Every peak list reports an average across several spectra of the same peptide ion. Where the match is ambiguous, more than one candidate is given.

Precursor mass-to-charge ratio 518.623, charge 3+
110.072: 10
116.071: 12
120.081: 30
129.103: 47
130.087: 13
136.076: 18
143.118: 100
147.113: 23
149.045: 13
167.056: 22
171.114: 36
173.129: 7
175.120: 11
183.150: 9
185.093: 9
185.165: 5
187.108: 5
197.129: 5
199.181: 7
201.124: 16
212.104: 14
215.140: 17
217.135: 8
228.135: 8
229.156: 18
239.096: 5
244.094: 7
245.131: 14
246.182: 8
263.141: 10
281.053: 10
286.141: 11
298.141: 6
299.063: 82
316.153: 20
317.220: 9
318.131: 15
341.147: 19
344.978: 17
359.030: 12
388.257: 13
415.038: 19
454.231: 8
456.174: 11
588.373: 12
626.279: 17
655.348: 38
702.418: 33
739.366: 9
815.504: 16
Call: GIDPNELLNSLAAVK - firm, 99%
Mods: none; Elemental formula: C68H116N18O23; Calculated monoisotopic mass: 1552.8461 Da; Cleavages seen: 10 of 14; Protein: DNA-binding protein H-NS (hns, P0ACF8); Residues: 69-83; Protein's organism: Escherichia coli; Order not fixed by the main ion series: G1-I2, P4-E6, S10-L11
Identified fragments: 147.113 y1 +K | 246.182 y2 +V | 317.220 y3 +A | 388.257 y4 +A | 588.373 y6 +SL | 702.418 y7 +N | 815.504 y8 +L | 171.114 b2 +GI | 286.141 b3 +D | 626.279 b6 +PNE | 739.366 b7 +L | 129.103 y1-H2O | 130.087 y1-NH3 | 229.156 y2-NH3 | 143.118 a2 | 341.147 internal-PNE | 454.231 internal-PNEL | 456.174 internal-DPNE

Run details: Organism of origin: Escherichia coli. Fragmentation | HCD.